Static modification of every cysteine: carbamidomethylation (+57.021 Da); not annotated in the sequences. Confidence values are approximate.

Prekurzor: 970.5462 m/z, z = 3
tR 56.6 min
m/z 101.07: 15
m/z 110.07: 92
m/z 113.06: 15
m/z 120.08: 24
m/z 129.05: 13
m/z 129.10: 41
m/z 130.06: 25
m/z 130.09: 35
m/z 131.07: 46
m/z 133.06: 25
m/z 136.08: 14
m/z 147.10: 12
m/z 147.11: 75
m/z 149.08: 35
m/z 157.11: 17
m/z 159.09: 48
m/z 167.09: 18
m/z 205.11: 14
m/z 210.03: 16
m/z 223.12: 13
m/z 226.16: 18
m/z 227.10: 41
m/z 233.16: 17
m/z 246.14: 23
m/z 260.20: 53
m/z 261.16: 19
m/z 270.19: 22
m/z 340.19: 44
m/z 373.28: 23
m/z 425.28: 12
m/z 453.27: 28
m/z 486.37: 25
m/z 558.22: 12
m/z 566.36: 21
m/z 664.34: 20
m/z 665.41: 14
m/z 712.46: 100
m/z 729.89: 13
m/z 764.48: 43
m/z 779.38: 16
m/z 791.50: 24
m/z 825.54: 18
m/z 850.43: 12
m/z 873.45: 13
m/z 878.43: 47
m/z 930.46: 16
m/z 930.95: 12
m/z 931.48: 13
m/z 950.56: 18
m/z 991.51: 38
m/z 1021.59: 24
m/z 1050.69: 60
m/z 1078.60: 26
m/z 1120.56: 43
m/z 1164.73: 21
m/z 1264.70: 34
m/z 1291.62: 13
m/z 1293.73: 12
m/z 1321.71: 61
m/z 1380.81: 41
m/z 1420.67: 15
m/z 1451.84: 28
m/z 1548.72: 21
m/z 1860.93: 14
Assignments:
- y1 +K, 147.11
- y2 +L, 260.20
- y3 +L, 373.28
- y4 +L, 486.37
- y6 +PE, 712.46
- y7 +L, 825.54
- y9 +PK, 1050.69
- y10 +N, 1164.73
- y12 +SE, 1380.81
- y13 +A, 1451.84
- b2 +RI, 270.19
- b6, 665.41
- b7 +V, 764.48
- b8 +W, 950.56
- b9 +A, 1021.59
- b10 +G, 1078.60
- b11 +W, 1264.70
- b12 +G, 1321.71
- b13^2 +H, 729.89
- b16^2 +ASE, 873.45
- b17^2 +N, 930.46
- y1-18, 129.10
- y1-17, 130.09
- int PK, 226.16
- int PE, 227.10
- int LPE, 340.19
- int LPEL, 453.27
- Q immonium, 101.07
- H immonium, 110.07
- W immonium, 159.09
Plausible peptides:
1) RIPVQAVWAGWGHASENPKLPELLLK - 99%
Precursor mass error: +3.2 ppm | Explained intensity: 61% | Source protein: Acetyl-CoA carboxylase 1 (ACACA, Q13085) | Position in protein: 199-224 | Neutral mass: 2908.617 Da | Order not shown by the fragments: R1-I2, P3-A6, S15-E16, P18-K19, P21-E22

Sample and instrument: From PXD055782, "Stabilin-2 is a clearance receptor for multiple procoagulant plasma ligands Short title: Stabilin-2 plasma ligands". This one is from Homo sapiens. Experimental condition: material: cultured cells incubated with human plasma; treatment: human plasma and biotin (TurboID proximity labeling); extract: streptavidin pull-down of biotinylated proteins. Digestion protease: trypsin. Fragmentation was carried out by HCD, with Q Exactive as the instrument.